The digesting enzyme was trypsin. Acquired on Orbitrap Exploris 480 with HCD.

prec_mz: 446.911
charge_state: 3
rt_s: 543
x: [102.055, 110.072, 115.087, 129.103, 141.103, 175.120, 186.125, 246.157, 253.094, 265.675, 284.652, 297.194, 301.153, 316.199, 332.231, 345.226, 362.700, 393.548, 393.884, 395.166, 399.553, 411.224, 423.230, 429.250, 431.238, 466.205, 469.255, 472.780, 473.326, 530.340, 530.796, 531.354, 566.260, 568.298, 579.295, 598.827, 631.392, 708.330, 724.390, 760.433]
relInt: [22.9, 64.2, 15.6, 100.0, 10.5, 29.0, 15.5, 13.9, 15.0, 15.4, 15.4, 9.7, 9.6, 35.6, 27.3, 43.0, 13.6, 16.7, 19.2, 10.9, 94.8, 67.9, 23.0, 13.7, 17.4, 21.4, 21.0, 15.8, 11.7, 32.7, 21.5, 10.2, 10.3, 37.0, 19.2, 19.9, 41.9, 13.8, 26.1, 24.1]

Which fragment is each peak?
175.120 y1 +R, 246.157 y2 +A, 345.226 y3 +V, 473.326 y4 +K, 631.392 y6 +AS, 316.199 y6 2+, 760.433 y7 +E, 472.780 y9 2+ +AL, 598.827 y11 2+ +HD, 399.553 y11 3+, 423.230 y12 3+ +A, 395.166 b4, 466.205 b5 +A, 579.295 b6 +L, 708.330 b7 +E, 115.087 a2, 102.055 imm. E, 110.072 imm. H

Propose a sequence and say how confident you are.
AAHDALEASKVAR
Confidence: very strong
Could also be: -